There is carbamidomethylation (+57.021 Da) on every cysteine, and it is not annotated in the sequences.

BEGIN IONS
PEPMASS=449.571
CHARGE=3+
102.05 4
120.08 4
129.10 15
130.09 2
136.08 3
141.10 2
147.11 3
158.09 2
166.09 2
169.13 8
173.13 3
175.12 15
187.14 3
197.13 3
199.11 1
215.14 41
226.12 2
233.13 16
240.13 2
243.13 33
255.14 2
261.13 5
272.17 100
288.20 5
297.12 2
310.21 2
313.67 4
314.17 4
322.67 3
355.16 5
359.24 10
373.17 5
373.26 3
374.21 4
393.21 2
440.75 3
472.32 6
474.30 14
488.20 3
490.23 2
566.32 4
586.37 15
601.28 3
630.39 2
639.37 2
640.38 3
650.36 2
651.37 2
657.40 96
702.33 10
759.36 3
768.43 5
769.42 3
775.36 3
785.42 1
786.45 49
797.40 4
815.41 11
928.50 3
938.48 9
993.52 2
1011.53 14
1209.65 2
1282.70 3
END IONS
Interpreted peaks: 175.12 y1, 272.17 y2, 322.67 y5++, 759.36 y6, 261.13 b2, 374.21 b3, 158.09 y1-NH3, 255.14 y2-NH3, 313.67 y5-H2O++, 197.13 b2-CH4SO, 310.21 b3-CH4SO, 639.37 b6-CH4SO, 1011.53 b9-CH4SO, 233.13 a2, 355.16 DEK-H2O internal, 373.17 DEK internal, 488.20 DEKD internal, 102.05 imm. E
Possible peptides:
* M(+15.99)LLTLDEKDPR, confident, 99%
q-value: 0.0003 | Precursor neutral mass: 1345.691 Da

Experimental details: The sample comes from Nicotiana benthamiana. The sample: material: leaf nuclear fractions and isolated Cajal bodies; extract: fluorescence-activated sorted nuclei and particles, crosslink reversed; method: label-free, Orbitrap Exploris 480, top20 HCD; pooled peak list. The digesting enzyme was trypsin. Fragments with a clear isotope pattern were recalculated as singly charged ions.